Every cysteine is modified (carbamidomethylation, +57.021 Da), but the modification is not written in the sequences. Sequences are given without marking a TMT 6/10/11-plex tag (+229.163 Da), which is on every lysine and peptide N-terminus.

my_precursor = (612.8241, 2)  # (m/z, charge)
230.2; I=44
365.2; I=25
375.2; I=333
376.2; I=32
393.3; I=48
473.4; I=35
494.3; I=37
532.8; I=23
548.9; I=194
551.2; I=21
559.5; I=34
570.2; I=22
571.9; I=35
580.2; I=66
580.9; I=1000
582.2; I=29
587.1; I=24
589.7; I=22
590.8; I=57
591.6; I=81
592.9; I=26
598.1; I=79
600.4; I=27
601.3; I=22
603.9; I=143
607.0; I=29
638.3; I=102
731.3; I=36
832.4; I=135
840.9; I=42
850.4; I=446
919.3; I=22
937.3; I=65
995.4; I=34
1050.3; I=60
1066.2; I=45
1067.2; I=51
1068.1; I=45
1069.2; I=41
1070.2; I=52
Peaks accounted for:
- 365.2: a1
- 375.2: y3
- 376.2: y3 isotope
- 393.3: b1
- 494.3: b2
- 551.2: b3
- 570.2: y5-17
- 603.9: parent-18^2+
- 638.3: b4
- 731.3: y7
- 832.4: y8
- 850.4: b6
- 919.3: b7-18
- 937.3: b7
Top candidate: YTGSPDSLR
How sure: firm
Other contenders: -
Modified residues: only the fixed ones | Theoretical neutral mass: 1223.6349 Da | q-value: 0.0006 | Precursor neutral mass: 1223.634 Da | Stretches of unproven order: P5-D6, L8-R9

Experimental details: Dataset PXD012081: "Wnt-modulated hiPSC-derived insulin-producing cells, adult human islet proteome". Species sampled: Homo sapiens. Conditions of this sample: run type: fraction series; material: hiPSC-derived pancreatic endocrine cells and adult pancreatic islets (mixed in TMT pool); extract: basic pH reversed-phase peptide fraction. Peptides were generated by digestion with trypsin. MS instrument: Orbitrap Fusion | fragmentation: CID. Low-resolution MS/MS; allow 0.5 m/z on fragment masses.